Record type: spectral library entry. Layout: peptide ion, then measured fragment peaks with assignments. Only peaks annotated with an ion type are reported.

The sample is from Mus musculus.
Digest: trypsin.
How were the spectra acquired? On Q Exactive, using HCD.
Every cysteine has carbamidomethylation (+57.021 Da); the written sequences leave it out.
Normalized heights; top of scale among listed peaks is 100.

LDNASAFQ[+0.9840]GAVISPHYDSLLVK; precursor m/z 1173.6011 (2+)
- mz=186.088 int=9.2 = NA internal
- mz=246.180 int=11.7 = y2
- mz=279.097 int=6.3 = YD internal
- mz=343.160 int=12.8 = b3
- mz=386.201 int=6.2 = a4
- mz=414.199 int=11.7 = b4
- mz=483.218 int=21.7 = b5-H2O
- mz=501.229 int=9.7 = b5
- mz=513.210 int=6.4 = PHYD internal
- mz=554.258 int=22.9 = b6-H2O
- mz=555.245 int=11.1 = b6-NH3
- mz=559.379 int=12.1 = y5
- mz=572.265 int=6.9 = b6
- mz=674.405 int=8.6 = y6
- mz=702.308 int=7.9 = b7-NH3
- mz=837.472 int=23.4 = y7
- mz=974.537 int=21.8 = y8
- mz=976.442 int=9.1 = b10
- mz=1071.580 int=80.7 = y9
- mz=1140.589 int=10.3 = y10-H2O
- mz=1158.611 int=100.0 = y10
- mz=1271.690 int=79.4 = y11
- mz=1370.782 int=44.2 = y12
- mz=1498.827 int=86.3 = y14
- mz=1609.859 int=21.0 = y15-H2O
- mz=1627.875 int=51.9 = y15
- mz=1774.937 int=49.9 = y16
- mz=1933.004 int=13.3 = y18
Confidence in the match: 95%

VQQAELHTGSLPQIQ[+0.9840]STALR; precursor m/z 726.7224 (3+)
- mz=175.118 int=36.7 = y1
- mz=211.106 int=19.1 = b2-NH3
- mz=228.133 int=43.1 = b2
- mz=507.781 int=35.3 = y9++
- mz=547.320 int=33.6 = y5
- mz=676.360 int=61.7 = y6
- mz=789.447 int=64.7 = y7
- mz=917.513 int=16.8 = y8
- mz=967.513 int=15.6 = y18-NH3++
- mz=1014.554 int=100.0 = y9
- mz=1051.501 int=16.3 = b10
- mz=1146.578 int=20.5 = b11-H2O
- mz=1271.696 int=15.4 = y12
- mz=1272.691 int=15.8 = y12 iso1
- mz=1372.733 int=17.7 = y13
Confidence in the match: 99%

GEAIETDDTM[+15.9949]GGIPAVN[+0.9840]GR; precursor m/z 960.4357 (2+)
- mz=175.118 int=6.7 = y1
- mz=187.070 int=11.7 = b2
- mz=232.139 int=45.4 = y2
- mz=258.107 int=33.3 = b3
- mz=347.166 int=37.1 = y3
- mz=371.192 int=3.9 = b4
- mz=446.236 int=5.5 = y4
- mz=614.322 int=100.0 = y6
- mz=727.410 int=3.8 = y7
- mz=841.451 int=19.2 = y9
- mz=988.477 int=4.0 = y10
- mz=1025.531 int=3.8 = y11-CH4SO
- mz=1089.533 int=5.2 = y11
- mz=1204.540 int=5.4 = y12
- mz=1288.516 int=4.8 = b13-H2O
- mz=1319.582 int=5.1 = y13
- mz=1420.630 int=15.6 = y14
- mz=1485.676 int=6.1 = y15-CH4SO
- mz=1549.650 int=10.2 = y15
Confidence in the match: 99%